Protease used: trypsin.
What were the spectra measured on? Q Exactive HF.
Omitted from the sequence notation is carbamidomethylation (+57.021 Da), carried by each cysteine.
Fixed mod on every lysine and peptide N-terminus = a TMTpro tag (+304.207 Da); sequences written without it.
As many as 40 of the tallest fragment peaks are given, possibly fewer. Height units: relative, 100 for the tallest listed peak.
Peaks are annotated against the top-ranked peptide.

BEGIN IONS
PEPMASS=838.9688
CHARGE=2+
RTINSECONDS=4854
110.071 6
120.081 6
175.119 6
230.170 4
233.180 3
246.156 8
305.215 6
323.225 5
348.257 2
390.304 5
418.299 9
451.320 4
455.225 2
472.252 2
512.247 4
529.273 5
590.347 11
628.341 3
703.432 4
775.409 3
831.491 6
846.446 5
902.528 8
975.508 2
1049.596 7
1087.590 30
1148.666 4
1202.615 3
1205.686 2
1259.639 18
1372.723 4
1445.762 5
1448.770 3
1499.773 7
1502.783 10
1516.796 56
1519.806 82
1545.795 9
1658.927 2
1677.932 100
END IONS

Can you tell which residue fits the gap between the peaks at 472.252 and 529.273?
Delta = 57.021; match: glycine (G) (residue mass 57.021).

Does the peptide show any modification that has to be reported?
None to report.

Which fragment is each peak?
m/z 175.119: y1
m/z 246.156: y2
m/z 472.252: y4
m/z 529.273: y5
m/z 628.341: y6
m/z 775.409: y7
m/z 846.446: y8
m/z 1087.590: y10
m/z 1202.615: y11
m/z 1259.639: y12
m/z 418.299: b1
m/z 590.347: b3
m/z 703.432: b4
m/z 831.491: b5
m/z 902.528: b6
m/z 1049.596: b7
m/z 1148.666: b8
m/z 1205.686: b9
m/z 455.225: y4-NH3
m/z 512.247: y5-NH3
m/z 390.304: a1
m/z 120.081: immonium F
m/z 305.215: whole tag

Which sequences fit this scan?
#1 IGDLQAFVGPEAR - 99%

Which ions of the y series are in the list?
y1, y2, y4, y5, y6, y7, y8, y10, y11 and y12.

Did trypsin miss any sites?
Zero.

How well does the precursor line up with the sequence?
Calculation gives m/z 838.9682, hence an error of +0.7 ppm.

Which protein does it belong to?
Amino acid transporter heavy chain SLC3A2 (Slc3a2, Q794F9), residues 120 to 132.